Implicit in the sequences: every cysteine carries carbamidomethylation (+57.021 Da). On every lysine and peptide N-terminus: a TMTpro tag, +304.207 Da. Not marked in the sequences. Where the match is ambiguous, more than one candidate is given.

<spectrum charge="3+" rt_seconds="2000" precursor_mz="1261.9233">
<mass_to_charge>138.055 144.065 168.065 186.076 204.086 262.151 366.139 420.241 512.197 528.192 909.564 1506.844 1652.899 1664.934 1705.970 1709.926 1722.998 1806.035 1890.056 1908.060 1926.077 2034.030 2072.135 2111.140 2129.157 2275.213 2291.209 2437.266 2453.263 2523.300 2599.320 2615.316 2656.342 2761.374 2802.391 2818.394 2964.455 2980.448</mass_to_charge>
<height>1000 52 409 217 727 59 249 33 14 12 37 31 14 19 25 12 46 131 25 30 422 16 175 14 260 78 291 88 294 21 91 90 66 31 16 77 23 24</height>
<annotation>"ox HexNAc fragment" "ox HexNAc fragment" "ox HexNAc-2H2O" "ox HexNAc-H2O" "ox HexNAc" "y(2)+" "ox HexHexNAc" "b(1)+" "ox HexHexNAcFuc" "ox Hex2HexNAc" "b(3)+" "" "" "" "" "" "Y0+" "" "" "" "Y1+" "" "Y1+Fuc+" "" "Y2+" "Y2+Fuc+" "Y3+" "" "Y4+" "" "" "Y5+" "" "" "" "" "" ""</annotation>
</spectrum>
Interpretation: DGKPLLNDSR with an N-glycan of about 2061 Da, composition not settled (90%)
Precursor neutral mass: 3782.748 Da

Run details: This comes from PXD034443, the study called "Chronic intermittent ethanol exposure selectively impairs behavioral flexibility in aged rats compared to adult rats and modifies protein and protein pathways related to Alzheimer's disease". Sample: Rattus norvegicus. Experimental condition: material: hippocampus; time: aged (70 weeks old at start); tmt mix: ethanol gavage and water gavage rats; fraction: 23. Enzyme used for proteolysis: trypsin. MS used: Q Exactive HF.